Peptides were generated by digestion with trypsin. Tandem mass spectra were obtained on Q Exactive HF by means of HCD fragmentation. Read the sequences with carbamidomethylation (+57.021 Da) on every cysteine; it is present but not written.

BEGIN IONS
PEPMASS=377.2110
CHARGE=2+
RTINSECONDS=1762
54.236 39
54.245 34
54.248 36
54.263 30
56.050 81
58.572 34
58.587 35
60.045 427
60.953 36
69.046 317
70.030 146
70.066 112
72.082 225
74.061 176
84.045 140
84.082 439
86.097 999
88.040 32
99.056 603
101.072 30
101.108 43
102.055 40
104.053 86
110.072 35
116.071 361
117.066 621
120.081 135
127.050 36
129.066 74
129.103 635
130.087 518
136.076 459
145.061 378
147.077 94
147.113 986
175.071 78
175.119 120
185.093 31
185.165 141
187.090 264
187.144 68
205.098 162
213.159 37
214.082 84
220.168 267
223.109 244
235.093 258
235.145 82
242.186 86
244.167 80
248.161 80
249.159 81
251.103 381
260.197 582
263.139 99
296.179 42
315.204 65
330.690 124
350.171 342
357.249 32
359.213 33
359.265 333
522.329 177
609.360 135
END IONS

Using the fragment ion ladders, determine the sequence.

The precursor at m/z 377.2110 with charge 2+ has a neutral mass of 752.407 Da.

y ions in order from the C-terminus, measured from water plus a proton (19.018):
y1 147.113: +128.095 = K
y2 260.197: +113.084 = L/I
y3 359.265: +99.068 = V
y4 522.329: +163.064 = Y
y5 609.360: +87.031 = S
From the last y ion to the intact peptide (MH+): 144.05 = a gap that may be G + S (this step gives no order)

Reading, N- to C-terminus: [144.05 Da]SYVLK (unresolved stretches are given as masses). Any L could be I.

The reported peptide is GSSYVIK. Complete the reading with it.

144.05 Da is GS, whose residues add up to 144.053.
Whole peptide: calculated 752.407 Da, measured 752.407.

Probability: 99%
Fragment annotation: 86.097 (immonium L/I) | 147.113 (y1) | 129.103 (y1-H2O) | 117.066 (a2) | 260.197 (y2) | 130.087 (y1-NH3) | 136.076 (immonium Y) | 84.082 (immonium K-NH3) | 60.045 (immonium S) | 251.103 (internal SY) | 145.061 (b2) | 350.171 (internal SYV) | 359.265 (y3) | 223.109 (internal SY-CO) | 72.082 (immonium V) | 522.329 (y4) | 185.165 (internal VI-CO) | 609.360 (y5) | 263.139 (internal YV) | 147.077 (internal SS-CO) | 242.186 (y2-H2O) | 214.082 (b3-H2O) | 235.145 (internal YV-CO) | 175.071 (internal SS) | 101.108 (immonium K) | 296.179 (y5-H2O++) | 213.159 (internal VI) | 127.050 (b2-H2O)